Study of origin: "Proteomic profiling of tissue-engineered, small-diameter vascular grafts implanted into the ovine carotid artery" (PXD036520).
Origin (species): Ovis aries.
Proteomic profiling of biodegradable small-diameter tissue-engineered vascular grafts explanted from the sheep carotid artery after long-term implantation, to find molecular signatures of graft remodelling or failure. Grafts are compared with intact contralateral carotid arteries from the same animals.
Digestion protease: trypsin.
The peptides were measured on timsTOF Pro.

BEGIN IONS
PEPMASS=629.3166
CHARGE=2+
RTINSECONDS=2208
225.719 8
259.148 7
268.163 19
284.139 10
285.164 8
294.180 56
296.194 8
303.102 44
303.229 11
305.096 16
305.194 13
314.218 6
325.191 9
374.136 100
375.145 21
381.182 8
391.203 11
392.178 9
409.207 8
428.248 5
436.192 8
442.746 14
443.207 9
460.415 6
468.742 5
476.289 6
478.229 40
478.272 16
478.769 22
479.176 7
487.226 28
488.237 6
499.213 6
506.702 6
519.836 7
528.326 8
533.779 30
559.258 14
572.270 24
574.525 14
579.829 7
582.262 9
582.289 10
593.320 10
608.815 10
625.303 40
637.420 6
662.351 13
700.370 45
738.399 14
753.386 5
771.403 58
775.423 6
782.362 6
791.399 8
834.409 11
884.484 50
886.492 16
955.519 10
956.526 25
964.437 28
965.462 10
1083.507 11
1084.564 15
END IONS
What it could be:
* [Acetyl]-MEAIAKYDFK - 0.99
Theoretical neutral mass: 1256.6111 Da; Precursor mass error: +6.0 ppm; Share of listed intensity explained: 53%; Measured neutral mass: 1256.619 Da
Assigned peaks: 294.18 = y2 | 303.10 = b2 | 374.14 = b3 | 392.18 = y3-NH3 | 409.21 = y3 | 442.75 = y7^2+ | 476.29 = int(IAKY) | 478.23 = int(AKYD) | 487.23 = b4 | 533.78 = y9-H2O^2+ | 572.27 = y4 | 700.37 = y5 | 753.39 = y6-H2O | 771.40 = y6 | 884.48 = y7 | 955.52 = y8 | 964.44 = b8 | 1084.56 = y9